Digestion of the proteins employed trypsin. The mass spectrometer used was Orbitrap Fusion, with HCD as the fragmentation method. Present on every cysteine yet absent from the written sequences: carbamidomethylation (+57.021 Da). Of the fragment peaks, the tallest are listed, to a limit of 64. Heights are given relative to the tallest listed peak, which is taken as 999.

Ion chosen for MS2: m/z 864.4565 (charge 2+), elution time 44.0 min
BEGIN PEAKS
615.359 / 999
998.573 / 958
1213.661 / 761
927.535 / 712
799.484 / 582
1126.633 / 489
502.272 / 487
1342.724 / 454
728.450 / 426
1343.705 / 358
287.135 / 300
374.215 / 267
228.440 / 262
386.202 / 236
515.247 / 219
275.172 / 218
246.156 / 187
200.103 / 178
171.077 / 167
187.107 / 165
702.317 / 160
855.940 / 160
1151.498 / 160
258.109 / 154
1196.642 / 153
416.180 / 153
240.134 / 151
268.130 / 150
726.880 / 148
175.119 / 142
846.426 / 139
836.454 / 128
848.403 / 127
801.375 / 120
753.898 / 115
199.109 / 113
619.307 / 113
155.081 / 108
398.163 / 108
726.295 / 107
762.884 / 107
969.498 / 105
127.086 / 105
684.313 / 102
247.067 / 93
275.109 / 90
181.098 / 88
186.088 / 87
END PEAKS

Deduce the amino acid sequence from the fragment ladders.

Given a precursor m/z of 864.4565 and a charge of 2+, the neutral mass equals 1726.898 Da.

Beginning at water plus a proton (19.018), read the y ions from the C-terminus:
y1 175.119: +156.101 = R
y2 246.156: +71.037 = A
y3 374.215: +128.059 = Q
y4 502.272: +128.057 = Q
y5 615.359: +113.087 = L/I
y6 728.450: +113.091 = L/I
y7 799.484: +71.034 = A
y8 927.535: +128.051 = Q
y9 998.573: +71.038 = A
y10 1126.633: +128.060 = Q
y11 1213.661: +87.028 = S
Taking the last y ion from MH+ leaves 514.24 = an unread stretch

b fragments, read from the N-terminus, starting with one proton (1.007):
b2 187.107: +186.100 = tentatively S + V, order unknown
b4 386.202: +199.095 = tentatively A + Q, order unknown
b5 515.247: +129.045 = E
b 801.375: +286.128 = an unread stretch

Reading, N- to C-terminus: [186.100 Da][199.095 Da]ESQAQALLQQAR (unresolved stretches are given as masses). L stands for leucine or isoleucine, which have the same mass.

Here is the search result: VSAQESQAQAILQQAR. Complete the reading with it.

The gap of 186.100 is VS, calculated 186.100.
The gap of 199.095 is AQ, calculated 199.096.
The whole peptide comes to 1726.896 Da, against 1726.898 measured.

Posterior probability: 99%
Marked peaks: 175.119 -> y1, 246.156 -> y2, 374.215 -> y3, 502.272 -> y4, 615.359 -> y5, 728.450 -> y6, 799.484 -> y7, 927.535 -> y8, 998.573 -> y9, 1126.633 -> y10, 1213.661 -> y11, 1342.724 -> y12, 187.107 -> b2, 386.202 -> b4, 515.247 -> b5, 801.375 -> b8, 1196.642 -> y11-NH3, 726.880 -> y13-H2O²⁺, 762.884 -> y14-NH3²⁺, 240.134 -> b3-H2O, 855.940 -> precursor-NH3²⁺, 200.103 -> AQ internal, 258.109 -> QE internal, 287.135 -> SAQ internal, 416.180 -> SAQE internal